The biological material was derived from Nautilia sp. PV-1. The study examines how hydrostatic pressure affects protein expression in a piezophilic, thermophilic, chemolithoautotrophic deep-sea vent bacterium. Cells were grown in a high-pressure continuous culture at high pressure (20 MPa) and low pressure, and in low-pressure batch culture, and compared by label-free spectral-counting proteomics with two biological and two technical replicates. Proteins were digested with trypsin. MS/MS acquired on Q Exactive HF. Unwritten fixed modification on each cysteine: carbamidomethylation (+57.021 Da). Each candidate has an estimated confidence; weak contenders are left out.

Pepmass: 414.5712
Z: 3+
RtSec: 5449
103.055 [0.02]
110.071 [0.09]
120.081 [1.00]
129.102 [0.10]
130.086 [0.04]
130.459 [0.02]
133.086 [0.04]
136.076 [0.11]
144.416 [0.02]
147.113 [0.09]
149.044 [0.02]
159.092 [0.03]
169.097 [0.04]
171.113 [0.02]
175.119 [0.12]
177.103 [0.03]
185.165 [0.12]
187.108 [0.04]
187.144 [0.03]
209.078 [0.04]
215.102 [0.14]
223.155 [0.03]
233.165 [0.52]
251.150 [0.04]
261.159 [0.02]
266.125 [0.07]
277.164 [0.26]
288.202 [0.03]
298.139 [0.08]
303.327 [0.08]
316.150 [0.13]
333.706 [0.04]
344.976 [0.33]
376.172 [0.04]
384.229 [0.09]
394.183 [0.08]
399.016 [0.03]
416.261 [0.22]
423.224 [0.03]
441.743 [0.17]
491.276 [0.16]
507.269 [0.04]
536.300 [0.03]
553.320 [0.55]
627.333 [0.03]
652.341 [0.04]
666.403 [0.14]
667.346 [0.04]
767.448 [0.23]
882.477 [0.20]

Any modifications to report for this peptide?
None to report.

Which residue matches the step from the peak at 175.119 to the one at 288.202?
The interval measures 113.083 and matches leucine or isoleucine (L/I), residue mass 113.084.

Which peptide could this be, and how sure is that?
FIVDTIHQIR 99%

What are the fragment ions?
175.119 is y1, 288.202 is y2, 416.261 is y3, 553.320 is y4, 277.164 is y4^2, 666.403 is y5, 333.706 is y5^2, 767.448 is y6, 384.229 is y6^2, 882.477 is y7, 441.743 is y7^2, 491.276 is y8^2, 261.159 is b2, 233.165 is a2, 187.108 is internal-VD-28, 215.102 is internal-VD, 223.155 is internal-IH-28, 251.150 is internal-IH, 298.139 is internal-VDT-18, 316.150 is internal-VDT, 110.071 is imm(H), 120.081 is imm(F)
Probably mixed in: HQQLAMIFEK (3+), giving 147.113 is y1, 266.125 is b2, 394.183 is b3, 423.224 is y3, 507.269 is b4, 667.346 is y5